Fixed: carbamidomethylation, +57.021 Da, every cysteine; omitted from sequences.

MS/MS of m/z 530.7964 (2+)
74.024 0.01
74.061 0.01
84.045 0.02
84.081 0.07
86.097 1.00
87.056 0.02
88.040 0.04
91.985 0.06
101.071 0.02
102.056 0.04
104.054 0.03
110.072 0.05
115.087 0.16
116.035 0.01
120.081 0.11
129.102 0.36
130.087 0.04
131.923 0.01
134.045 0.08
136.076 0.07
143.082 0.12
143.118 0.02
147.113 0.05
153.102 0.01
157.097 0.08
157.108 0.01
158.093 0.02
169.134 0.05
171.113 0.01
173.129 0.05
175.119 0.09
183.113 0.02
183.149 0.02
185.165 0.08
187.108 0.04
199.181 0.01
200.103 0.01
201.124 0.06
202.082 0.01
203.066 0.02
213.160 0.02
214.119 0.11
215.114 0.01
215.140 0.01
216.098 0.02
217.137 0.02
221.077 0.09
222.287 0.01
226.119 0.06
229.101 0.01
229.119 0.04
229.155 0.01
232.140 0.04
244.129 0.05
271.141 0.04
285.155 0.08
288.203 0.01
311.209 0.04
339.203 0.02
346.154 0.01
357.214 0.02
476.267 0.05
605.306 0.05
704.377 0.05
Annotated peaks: 175.119 [y1], 232.140 [y2], 476.267 [y4], 605.306 [y5], 704.377 [y6], 157.097 [b1], 244.129 [b2], 357.214 [b3], 157.108 [y1-H2O], 158.093 [y1-NH3], 215.114 [y2-NH3], 346.154 [y3-NH3], 226.119 [b2-H2O], 339.203 [b3-H2O], 129.102 [a1], 173.129 [SI-CO internal], 183.113 [SI-H2O internal], 185.165 [IV-CO internal], 201.124 [SI internal], 213.160 [IV internal], 229.119 [VE internal], 84.045 [E-H2O immonium], 86.097 [L/I immonium], 102.056 [E immonium], 104.054 [M immonium]
Rank 1: [+43.0058]-ISIVEIMGR, 90%
PTMs: carbamylation on the N-terminus
Chemical formula: C45H81N13O14S
Monoisotopic mass: 1059.5747 Da
Intensity explained: 59%
Backbone bonds with an ion: 7 of 8
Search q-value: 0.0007

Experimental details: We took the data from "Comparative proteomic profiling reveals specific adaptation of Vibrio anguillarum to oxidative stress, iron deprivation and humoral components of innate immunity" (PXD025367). This sample is of Vibrio anguillarum origin. Cultures in LB with 2% salt (LBs20) at 25°C harvested at several OD600 values or grown in M9va with salmon serum; pellet and secretome separated, bead homogenization, TCA precipitation, trypsin digestion, nanoLC-MS/MS on Ultimate 3000 with Q Exactive. The peptides come from proteins digested with trypsin. These are HCD spectra acquired on Q Exactive.